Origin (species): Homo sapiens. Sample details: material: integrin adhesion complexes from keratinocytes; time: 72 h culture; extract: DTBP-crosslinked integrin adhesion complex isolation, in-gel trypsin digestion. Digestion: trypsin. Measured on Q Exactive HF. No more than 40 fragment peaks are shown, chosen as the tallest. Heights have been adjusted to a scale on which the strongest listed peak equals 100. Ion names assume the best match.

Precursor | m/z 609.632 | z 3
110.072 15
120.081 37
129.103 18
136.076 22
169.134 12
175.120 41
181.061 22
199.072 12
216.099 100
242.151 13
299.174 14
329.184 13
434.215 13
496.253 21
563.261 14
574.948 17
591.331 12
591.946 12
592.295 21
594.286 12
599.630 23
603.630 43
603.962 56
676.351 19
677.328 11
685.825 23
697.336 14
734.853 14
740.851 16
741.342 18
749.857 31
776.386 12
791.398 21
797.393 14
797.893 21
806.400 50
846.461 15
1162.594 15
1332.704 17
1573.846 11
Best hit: no peptide assigned
Measured neutral mass: 1825.874 Da